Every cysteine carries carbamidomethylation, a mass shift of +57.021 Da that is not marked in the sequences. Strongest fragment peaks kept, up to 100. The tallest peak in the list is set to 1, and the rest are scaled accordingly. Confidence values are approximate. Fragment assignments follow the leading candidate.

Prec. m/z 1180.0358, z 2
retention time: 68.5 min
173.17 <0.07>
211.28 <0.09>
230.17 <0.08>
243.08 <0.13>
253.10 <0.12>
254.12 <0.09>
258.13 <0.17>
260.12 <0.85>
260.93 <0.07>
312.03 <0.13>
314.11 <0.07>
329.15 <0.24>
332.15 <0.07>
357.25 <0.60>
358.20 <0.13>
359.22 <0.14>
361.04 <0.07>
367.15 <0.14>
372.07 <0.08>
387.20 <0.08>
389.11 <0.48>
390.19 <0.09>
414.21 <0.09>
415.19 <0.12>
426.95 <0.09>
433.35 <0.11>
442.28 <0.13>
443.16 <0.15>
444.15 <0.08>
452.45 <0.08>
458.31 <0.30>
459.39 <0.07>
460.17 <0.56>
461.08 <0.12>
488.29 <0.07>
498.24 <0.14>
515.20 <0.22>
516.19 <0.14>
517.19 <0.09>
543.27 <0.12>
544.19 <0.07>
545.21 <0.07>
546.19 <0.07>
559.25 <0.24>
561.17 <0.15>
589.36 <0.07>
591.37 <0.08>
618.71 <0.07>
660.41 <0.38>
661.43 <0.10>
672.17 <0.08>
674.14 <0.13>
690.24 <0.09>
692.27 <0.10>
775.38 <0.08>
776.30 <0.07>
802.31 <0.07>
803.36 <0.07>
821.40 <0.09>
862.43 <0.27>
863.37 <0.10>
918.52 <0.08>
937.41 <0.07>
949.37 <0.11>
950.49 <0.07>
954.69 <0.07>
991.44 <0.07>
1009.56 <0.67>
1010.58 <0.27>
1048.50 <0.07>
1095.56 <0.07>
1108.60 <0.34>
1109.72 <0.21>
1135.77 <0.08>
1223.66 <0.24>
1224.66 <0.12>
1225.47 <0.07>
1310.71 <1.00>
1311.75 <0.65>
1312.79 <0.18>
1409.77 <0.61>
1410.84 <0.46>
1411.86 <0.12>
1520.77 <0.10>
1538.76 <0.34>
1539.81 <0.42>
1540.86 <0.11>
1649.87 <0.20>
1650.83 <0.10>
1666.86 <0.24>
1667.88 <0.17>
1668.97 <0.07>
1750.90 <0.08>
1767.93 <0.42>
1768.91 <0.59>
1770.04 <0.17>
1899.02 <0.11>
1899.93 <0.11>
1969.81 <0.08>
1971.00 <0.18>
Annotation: 357.25 y(3) +PIK, 458.31 y(4) +T, 559.25 y(5) +T, 660.41 y(6) +T, 775.38 y(7) +D, 862.43 y(8) +S, 1009.56 y(9) +F, 1108.60 y(10) +V, 1223.66 y(11) +D, 1310.71 y(12) +S, 1409.77 y(13) +V, 1538.76 y(14) +E, 1666.86 y(15) +Q, 1767.93 y(16) +T, 1899.02 y(17) +M, 1969.81 y(18) +A, 389.11 b(3) +MQE, 460.17 b(4) +A, 591.37 b(5) +M, 692.27 b(6) +T, 949.37 b(8) +QE, 1048.50 b(9) +V, 991.44 y(9)-18, 1520.77 y(14)-18, 1649.87 y(15)-17, 1750.90 y(16)-17, 243.08 b(2)-17, 372.07 b(3)-17, 442.28 b(4)-18, 443.16 b(4)-17, 674.14 b(6)-18, 802.31 b(7)-18, 803.36 b(7)-17, 361.04 a(3), 260.12 b(2) or y(2), 358.20 y(3) iso1, 390.19 b(3) iso1, 459.39 y(4) iso1, 461.08 b(4) iso1, 661.43 y(6) iso1, 863.37 y(8) iso1, 950.49 b(8) iso1, 1010.58 y(9) iso1, 1109.72 y(10) iso1, 1224.66 y(11) iso1, 1311.75 y(12) iso1, 1410.84 y(13) iso1, 1650.83 y(15)-17 iso1, 1667.88 y(15) iso1, 1899.93 y(17) iso1
Proposed sequence: MQEAMTQEVSDVFSDTTTPIK at M+1 [40%]; MQEAMTQ(+0.98)EVSDVFSDTTTPIK [40%]
Either deamidation, or the instrument picked a heavier isotope.

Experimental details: The biological material was derived from Homo sapiens. Conditions of this sample: material: skeletal muscle biopsy; clinical group: healthy (no neuromuscular disorder); extract: whole tissue protein lysate, tryptic digest. Protease for the digest: trypsin. For these measurements the instrument was Orbitrap Fusion Lumos and fragmentation was done by HCD. Fragment masses are of low resolution, good to about 0.5 m/z.